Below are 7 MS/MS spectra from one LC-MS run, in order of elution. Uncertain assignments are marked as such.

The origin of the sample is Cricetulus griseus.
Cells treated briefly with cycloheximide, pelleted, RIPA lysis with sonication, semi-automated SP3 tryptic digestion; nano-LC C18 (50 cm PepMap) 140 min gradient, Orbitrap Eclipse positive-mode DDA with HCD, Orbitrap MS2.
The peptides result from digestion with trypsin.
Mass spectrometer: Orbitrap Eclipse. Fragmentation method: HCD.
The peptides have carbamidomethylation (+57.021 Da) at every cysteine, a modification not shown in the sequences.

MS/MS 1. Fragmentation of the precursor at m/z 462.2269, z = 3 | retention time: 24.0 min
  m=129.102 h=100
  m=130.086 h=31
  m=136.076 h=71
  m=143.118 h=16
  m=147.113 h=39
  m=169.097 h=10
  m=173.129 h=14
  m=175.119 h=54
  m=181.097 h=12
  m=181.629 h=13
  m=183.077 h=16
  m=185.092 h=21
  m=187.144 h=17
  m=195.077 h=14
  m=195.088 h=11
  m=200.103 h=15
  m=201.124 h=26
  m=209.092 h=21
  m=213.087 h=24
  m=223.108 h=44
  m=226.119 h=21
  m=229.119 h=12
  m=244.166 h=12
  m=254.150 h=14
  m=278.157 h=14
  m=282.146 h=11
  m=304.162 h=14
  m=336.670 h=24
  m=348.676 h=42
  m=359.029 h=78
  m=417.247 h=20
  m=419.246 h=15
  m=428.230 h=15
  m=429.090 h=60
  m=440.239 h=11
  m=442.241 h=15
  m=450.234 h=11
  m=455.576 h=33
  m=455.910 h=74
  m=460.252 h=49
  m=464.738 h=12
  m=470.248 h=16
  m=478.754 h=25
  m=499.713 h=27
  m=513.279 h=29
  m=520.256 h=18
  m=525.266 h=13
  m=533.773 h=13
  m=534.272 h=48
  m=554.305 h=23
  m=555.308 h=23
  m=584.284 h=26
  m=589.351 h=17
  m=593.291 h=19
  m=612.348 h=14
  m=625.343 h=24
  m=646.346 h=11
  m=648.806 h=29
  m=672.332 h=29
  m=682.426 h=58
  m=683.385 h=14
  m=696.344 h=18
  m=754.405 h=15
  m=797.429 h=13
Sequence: AQEQSDHAVMLR - fairly confident, 90%
Marked peaks: 175.119: y1, 183.077: b2-NH3, 200.103: b2, 419.246: y3, 464.738: y8++, 520.256: y9-NH3++, 584.284: y10-H2O++, 589.351: y5, 593.291: y10++, 648.806: y11-NH3++

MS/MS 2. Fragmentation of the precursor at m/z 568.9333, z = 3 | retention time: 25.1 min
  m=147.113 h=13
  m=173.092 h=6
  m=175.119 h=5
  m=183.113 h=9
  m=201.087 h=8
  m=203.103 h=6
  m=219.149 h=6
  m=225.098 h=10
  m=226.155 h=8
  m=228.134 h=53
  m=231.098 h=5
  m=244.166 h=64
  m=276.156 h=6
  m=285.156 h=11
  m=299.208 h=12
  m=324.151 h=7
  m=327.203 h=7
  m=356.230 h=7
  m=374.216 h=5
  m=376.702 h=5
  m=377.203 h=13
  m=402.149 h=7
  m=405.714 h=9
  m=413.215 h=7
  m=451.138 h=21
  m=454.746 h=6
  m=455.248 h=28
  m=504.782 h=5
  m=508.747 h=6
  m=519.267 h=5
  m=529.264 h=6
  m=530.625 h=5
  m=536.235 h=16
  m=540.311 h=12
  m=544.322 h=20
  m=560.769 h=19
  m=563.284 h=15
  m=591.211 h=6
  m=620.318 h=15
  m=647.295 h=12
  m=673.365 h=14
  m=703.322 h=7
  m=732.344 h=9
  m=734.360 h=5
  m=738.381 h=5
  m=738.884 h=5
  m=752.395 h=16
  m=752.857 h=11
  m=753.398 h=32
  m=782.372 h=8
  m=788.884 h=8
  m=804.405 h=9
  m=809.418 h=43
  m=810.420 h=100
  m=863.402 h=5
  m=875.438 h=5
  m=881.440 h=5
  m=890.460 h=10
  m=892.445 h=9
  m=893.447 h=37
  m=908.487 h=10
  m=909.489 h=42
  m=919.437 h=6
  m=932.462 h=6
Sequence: AEVEEEVEEQKEEK - fairly confident, 90%
Marked peaks: 147.113: y1, 173.092: a2, 201.087: b2, 203.103: y3++, 276.156: y2, 703.322: y11++, 752.857: y12++, 919.437: y7
Apparently also in the isolation window: AGVVGPELHEK (2+, m/z 568.31): 228.134: b3, 327.203: b4, 413.215: y3, 752.395: y6, 809.418: y7, 908.487: y8

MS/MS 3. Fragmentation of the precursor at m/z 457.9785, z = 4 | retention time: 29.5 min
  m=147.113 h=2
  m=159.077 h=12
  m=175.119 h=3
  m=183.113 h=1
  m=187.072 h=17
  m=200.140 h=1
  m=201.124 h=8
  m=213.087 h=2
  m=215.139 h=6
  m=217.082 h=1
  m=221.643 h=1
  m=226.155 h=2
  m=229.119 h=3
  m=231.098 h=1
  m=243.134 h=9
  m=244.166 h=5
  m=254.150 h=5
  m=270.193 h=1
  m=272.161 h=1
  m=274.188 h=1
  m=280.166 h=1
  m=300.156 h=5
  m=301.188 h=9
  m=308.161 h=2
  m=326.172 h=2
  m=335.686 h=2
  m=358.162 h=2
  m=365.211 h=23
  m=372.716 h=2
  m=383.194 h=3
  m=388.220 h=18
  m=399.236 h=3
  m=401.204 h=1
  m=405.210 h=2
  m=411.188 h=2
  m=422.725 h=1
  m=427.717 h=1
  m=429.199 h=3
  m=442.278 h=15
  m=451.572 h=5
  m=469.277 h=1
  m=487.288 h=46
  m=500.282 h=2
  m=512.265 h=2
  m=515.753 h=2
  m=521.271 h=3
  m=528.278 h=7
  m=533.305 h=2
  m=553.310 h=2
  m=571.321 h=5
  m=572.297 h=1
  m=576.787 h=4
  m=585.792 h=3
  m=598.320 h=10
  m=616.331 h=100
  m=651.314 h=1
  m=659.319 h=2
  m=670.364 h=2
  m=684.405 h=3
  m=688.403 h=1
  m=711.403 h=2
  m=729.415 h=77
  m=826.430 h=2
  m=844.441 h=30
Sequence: RIEEMEEELHKTER - fairly confident, 90%
Marked peaks: 175.119: y1, 270.193: b2, 335.686: y5++, 399.236: b3, 405.210: y3, 500.282: a4, 512.265: y8-H2O++, 521.271: y8++, 528.278: b4, 533.305: y4, 576.787: y9-H2O++, 585.792: y9++, 651.314: y10++, 659.319: b5, 670.364: y5
Apparently also in the isolation window: ADIEVSGPK (2+, m/z 458.24): 147.113: y1, 187.072: b2, 244.166: y2, 300.156: b3, 301.188: y3, 388.220: y4, 429.199: b4, 487.288: y5, 616.331: y6, 729.415: y7, 844.441: y8

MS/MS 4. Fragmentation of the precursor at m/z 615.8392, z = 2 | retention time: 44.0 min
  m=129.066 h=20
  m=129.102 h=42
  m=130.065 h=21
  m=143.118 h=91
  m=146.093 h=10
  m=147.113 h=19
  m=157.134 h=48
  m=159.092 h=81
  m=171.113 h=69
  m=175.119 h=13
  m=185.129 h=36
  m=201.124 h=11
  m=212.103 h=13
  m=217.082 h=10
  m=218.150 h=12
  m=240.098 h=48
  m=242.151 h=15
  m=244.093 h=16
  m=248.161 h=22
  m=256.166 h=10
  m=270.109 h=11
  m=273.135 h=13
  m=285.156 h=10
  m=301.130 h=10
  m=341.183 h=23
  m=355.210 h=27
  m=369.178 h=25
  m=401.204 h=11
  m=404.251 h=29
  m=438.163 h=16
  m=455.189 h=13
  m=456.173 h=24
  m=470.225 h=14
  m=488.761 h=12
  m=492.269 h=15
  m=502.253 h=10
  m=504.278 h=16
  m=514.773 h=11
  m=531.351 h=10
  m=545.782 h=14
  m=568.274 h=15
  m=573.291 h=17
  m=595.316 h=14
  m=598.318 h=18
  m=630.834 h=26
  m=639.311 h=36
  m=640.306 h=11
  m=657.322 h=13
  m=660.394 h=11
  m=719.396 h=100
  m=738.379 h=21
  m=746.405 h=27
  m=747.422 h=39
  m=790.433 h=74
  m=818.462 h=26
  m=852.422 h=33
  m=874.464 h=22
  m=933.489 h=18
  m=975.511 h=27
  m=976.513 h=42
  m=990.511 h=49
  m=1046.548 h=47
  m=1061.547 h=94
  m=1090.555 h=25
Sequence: AIATQELTVER - fairly confident, 90%
Marked peaks: 157.134: a2, 175.119: y1, 185.129: b2, 256.166: b3, 504.278: y4, 514.773: y9-H2O++, 746.405: y6, 874.464: y7, 975.511: y8, 1046.548: y9
Apparently also in the isolation window: AVAGDASESALLK (2+, m/z 616.33): 147.113: y1, 171.113: b2, 242.151: b3, 531.351: y5, 660.394: y6, 747.422: y7, 818.462: y8, 933.489: y9, 990.511: y10, 1061.547: y11

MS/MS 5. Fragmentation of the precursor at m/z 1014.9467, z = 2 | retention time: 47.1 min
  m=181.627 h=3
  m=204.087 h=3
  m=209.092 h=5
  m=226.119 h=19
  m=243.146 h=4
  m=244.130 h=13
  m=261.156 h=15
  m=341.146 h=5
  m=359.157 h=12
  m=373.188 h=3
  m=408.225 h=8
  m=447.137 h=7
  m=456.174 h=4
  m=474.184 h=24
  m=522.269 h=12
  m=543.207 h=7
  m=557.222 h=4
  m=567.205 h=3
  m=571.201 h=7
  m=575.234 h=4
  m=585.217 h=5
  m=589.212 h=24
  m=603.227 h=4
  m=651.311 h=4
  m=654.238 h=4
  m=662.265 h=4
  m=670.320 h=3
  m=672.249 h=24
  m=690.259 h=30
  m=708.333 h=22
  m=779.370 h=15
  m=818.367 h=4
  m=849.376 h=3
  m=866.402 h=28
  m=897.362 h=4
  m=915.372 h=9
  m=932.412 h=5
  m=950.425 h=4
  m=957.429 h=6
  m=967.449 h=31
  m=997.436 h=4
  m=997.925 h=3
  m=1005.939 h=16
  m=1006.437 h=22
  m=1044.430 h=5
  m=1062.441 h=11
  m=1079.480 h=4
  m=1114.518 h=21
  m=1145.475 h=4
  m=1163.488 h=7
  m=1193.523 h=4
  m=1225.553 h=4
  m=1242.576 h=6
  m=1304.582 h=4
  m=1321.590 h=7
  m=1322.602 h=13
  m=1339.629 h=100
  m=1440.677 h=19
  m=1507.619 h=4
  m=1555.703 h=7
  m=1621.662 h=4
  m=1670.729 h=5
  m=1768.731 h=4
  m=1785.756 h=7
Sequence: DKDDDTPQFTSAGENFNK - confident, 99%
Marked peaks: 226.119: b2-H2O, 243.146: y2-H2O, 244.130: b2, 261.156: y2, 341.146: b3-H2O, 359.157: b3, 373.188: int. PQF, 408.225: y3, 447.137: int. DDDT, 456.174: b4-H2O, 474.184: b4, 522.269: y4, 571.201: b5-H2O, 589.212: b5, 651.311: y5, 662.265: a6, 670.320: y12++, 672.249: b6-H2O, 690.259: b6, 708.333: y6, 779.370: y7, 849.376: y8-NH3, 866.402: y8, 897.362: b8-H2O, 915.372: b8, 950.425: y9-NH3, 957.429: y17++, 967.449: y9, 1005.939: prec-H2O++, 1006.437: prec-NH3++, 1044.430: b9-H2O, 1062.441: b9, 1114.518: y10, 1145.475: b10-H2O, 1163.488: b10, 1225.553: y11-NH3, 1242.576: y11, 1322.602: y12-NH3, 1339.629: y12, 1440.677: y13, 1507.619: b14, 1555.703: y14, 1621.662: b15, 1670.729: y15, 1768.731: b16, 1785.756: y16

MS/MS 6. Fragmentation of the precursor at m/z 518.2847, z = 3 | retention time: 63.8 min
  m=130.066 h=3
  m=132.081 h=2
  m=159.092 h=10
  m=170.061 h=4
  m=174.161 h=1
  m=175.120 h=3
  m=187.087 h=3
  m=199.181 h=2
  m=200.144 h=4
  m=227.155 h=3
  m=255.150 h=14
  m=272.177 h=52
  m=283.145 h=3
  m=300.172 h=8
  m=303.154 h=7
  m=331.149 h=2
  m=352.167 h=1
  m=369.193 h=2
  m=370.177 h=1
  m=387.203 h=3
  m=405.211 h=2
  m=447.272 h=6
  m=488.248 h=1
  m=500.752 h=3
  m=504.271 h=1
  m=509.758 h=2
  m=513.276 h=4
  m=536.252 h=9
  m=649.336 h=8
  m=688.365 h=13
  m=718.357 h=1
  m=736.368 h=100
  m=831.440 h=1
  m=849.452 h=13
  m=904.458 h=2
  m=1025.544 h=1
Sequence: LLDSVPPTAIDHFK - tentative, 60%
Marked peaks: 199.181: a2, 504.271: y9-H2O++, 513.276: y9++, 831.440: y7, 1025.544: y9
Apparently also in the isolation window: WISIMTER (2+, m/z 518.27): 175.120: y1, 300.172: b2, 387.203: b3, 405.211: y3, 536.252: y4, 649.336: y5, 736.368: y6, 849.452: y7

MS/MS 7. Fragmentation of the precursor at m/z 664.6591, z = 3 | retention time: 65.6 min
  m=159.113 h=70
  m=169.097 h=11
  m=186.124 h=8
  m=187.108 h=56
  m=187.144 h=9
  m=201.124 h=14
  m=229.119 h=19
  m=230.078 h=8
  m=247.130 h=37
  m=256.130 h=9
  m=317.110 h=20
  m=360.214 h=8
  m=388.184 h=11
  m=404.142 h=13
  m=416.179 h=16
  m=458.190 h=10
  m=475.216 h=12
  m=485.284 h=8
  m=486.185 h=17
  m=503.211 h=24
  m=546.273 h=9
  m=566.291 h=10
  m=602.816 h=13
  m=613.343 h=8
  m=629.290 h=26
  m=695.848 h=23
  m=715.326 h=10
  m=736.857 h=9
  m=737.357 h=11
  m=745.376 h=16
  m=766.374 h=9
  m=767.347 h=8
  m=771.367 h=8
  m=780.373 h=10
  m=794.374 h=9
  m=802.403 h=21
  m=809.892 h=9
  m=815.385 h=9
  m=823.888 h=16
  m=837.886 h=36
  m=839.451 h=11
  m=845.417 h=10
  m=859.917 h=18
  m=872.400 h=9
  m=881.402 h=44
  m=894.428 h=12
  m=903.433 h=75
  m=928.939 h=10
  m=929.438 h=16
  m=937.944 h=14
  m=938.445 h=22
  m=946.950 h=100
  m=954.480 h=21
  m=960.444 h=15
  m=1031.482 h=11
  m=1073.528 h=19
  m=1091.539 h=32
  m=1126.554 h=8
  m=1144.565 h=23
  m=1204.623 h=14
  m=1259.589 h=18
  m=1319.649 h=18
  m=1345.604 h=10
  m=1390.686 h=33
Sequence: VSSDNVADLHDKYSTLDL - confident, 99%
Marked peaks: 159.113: a2, 169.097: b2-H2O, 187.108: b2, 229.119: y2-H2O, 230.078: int. DN, 247.130: y2, 256.130: b3-H2O, 317.110: int. SDN, 360.214: y3, 404.142: int. SSDN, 416.179: int. SDNV, 475.216: a5, 486.185: b5-NH3, 503.211: b5, 546.273: y9++, 602.816: y10++, 695.848: y12++, 745.376: y13++, 802.403: y14++, 839.451: y7, 859.917: y15++, 894.428: y16-H2O++, 903.433: y16++, 937.944: y17-H2O++, 938.445: y17-NH3++, 946.950: y17++, 954.480: y8, 1073.528: y9-H2O, 1091.539: y9, 1204.623: y10, 1319.649: y11, 1390.686: y12